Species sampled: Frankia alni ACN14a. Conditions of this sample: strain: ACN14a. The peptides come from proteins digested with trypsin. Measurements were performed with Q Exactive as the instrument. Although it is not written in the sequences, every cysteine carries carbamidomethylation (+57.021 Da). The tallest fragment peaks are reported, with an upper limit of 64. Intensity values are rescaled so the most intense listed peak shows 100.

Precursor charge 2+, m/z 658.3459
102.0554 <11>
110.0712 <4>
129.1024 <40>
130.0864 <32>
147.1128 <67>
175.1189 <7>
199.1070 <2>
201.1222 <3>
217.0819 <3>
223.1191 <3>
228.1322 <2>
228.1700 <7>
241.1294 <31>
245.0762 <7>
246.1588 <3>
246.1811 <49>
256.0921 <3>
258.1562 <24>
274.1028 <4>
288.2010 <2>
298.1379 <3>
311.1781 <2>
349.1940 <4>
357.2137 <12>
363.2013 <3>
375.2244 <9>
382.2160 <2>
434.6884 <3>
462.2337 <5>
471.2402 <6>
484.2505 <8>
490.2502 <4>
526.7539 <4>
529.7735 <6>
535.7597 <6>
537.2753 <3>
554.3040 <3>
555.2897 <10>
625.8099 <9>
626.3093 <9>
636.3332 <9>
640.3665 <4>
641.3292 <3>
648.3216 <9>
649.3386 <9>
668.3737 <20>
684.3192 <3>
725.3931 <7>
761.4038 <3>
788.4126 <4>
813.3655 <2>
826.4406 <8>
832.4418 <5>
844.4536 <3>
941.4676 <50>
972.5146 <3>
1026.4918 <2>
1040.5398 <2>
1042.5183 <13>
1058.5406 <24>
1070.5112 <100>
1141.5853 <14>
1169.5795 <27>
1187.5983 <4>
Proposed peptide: TRPEAIGTDEVK (firm, 99%)
Mods: none | Theoretical neutral mass: 1314.6779 Da | Explained intensity: 87% | Backbone bonds with an ion: 9 of 11 | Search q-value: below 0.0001 | Organism: Frankia alni | Measured neutral mass: 1314.677 Da | Stretches of unproven order: T1-R2, P3-E4
Explained peaks: b10 (1070.51); y1 (147.11); b9 (941.47); y2 (246.18); y1-H2O (129.10); y1-NH3 (130.09); b2-NH3 (241.13); b11 (1169.58); y10 (1058.54); b2 (258.16); b6 (668.37); a11 (1141.59); a10 (1042.52); y3-H2O (357.21); imm(E) (102.06); b5 (555.29); precursor-H2O(2+) (649.34); y6 (648.32); y3 (375.22); b8 (826.44); b4 (484.25); internal-DE (245.08); b7 (725.39); y2-H2O (228.17); b9(2+) (471.24); y10(2+) (529.77); b10(2+) (535.76); y8 (832.44); b9-H2O(2+) (462.23); y4 (490.25); internal-GTD (274.10); b10-H2O(2+) (526.75); internal-PEA (298.14); internal-GTD-H2O (256.09); y7 (761.40); b5-H2O (537.28); b7(2+) (363.20); internal-TD (217.08)